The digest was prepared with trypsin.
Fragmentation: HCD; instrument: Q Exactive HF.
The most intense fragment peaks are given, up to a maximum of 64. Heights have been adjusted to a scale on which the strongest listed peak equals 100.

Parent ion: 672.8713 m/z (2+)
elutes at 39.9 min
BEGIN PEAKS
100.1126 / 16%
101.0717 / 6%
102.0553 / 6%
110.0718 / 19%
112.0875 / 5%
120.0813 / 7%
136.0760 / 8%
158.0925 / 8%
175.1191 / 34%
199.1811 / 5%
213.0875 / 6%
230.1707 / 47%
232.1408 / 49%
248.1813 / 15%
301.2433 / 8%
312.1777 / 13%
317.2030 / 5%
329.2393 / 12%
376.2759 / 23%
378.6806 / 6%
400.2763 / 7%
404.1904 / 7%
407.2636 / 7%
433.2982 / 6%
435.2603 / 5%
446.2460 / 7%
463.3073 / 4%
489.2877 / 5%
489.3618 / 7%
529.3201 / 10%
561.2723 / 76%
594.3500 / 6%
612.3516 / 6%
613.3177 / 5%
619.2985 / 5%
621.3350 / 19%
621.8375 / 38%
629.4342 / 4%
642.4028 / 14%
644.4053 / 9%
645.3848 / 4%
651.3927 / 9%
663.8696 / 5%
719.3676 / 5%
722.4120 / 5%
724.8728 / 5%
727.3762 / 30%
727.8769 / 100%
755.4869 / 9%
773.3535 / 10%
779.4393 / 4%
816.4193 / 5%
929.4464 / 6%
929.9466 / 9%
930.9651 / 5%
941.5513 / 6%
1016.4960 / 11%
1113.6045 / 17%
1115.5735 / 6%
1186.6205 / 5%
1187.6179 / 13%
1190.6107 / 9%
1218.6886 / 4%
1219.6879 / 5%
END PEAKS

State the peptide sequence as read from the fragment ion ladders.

Since the precursor at m/z 672.8713 has charge 2+, its neutral mass is 1343.728 Da.

Stepping through the y ions from the C-terminus, beginning from water plus a proton (19.018):
y1 175.1191: +156.1013 = R
y2 232.1408: +57.0217 = G
y4 404.1904: +172.0496 = perhaps D + G (order unknown)
y? 816.4193: +412.2289 = a gap of unknown composition
y? 1016.4960: +200.0767 = perhaps A + E (order unknown)
End of the y ladder to MH+: 328.24 = V with the terminal +229.16

Reading the b ions from the N-terminus, with a proton (1.007) as the start:
b1 329.2393: +328.2320 = V with the terminal +229.16
b2 400.2763: +71.0370 = A
b3 529.3201: +129.0438 = E
b4 642.4028: +113.0827 = L/I
b5 755.4869: +113.0841 = L/I
b? 941.5513: +186.0644 = perhaps W, or A + D, or E + G (order unknown)
b? 1113.6045: +172.0532 = perhaps D + G (order unknown)
Whole peptide (MH+, less water) minus the last b ion: 213.12 = perhaps G + R, or N + V (order unknown)

Sequence with mass gaps: [TMT6plex]-VAELL[gap 186.0644][gap 172.0532]GR. L is written for L/I.

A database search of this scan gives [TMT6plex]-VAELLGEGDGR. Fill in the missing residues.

- GE: calculated 186.064, observed 186.0644
- GD: calculated 172.048, observed 172.0532
The whole peptide comes to 1343.725 Da, against 1343.728 measured.

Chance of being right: 99%
Fragment ions: 102.0553 imm. E, 112.0875 imm. R-NH3, 158.0925 y1-NH3, 175.1191 y1, 230.1707 intact tag, 232.1408 y2, 301.2433 a1, 329.2393 b1, 400.2763 b2, 404.1904 y4, 529.3201 b3, 642.4028 b4, 663.8696 precursor-H2O^2+, 755.4869 b5, 816.4193 y8, 941.5513 b7, 1016.4960 y10, 1113.6045 b9